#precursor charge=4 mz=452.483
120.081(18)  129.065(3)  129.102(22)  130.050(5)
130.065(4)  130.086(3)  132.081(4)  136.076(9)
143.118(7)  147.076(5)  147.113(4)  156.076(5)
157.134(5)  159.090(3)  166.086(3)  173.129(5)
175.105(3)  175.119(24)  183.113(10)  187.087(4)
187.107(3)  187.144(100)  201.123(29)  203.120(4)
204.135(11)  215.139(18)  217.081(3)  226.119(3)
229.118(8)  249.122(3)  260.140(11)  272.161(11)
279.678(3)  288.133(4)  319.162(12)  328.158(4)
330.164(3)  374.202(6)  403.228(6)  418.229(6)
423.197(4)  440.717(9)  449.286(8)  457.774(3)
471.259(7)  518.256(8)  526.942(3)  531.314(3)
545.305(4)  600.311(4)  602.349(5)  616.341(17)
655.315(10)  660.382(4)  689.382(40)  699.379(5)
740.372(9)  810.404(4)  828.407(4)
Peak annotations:
  175.12 y1
  403.23 y3
  518.26 y4
  655.32 y5
  328.16 y5^2
  440.72 y7^2
  740.37 y12^2
  526.94 y13^3
  229.12 b2
  201.12 a2
Call: VEVSQLRDPQHDLDR
Probability correct: 99%
Other contenders: none
Modifications: none | Elemental formula: C75H123N25O27 | Theoretical neutral mass: 1805.9020 Da | Cleavages seen: 7 of 14 | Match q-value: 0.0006 | From protein: Cytochrome b-c1 complex subunit Rieske, mitochondrial (Uqcrfs1, Q9CR68) | Protein positions: 190-204 | Peptide ends: one end was not made by the enzyme | Residues whose order the peaks leave open: V1-E2, S4-D8, P9-Q10, L13-D14

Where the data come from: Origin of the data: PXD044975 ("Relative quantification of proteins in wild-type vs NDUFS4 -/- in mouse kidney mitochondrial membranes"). organism=Mus musculus. The study examines how loss of complex I subunit NDUFS4, in a mouse model of Leigh syndrome, affects complex I structure, assembly and function. This dataset gives label-free relative quantification of proteins in kidney mitochondrial membranes from wild-type and ndufs4 knockout littermates, with repeated injections of one sample per genotype. The sample: material: kidney mitochondrial membranes; genotype: Ndufs4 knockout (-/-); health: Leigh syndrome model; time: age 4-5 weeks. Enzyme: trypsin. The fragmentation method was HCD, and the measurements were made on Q Exactive HF.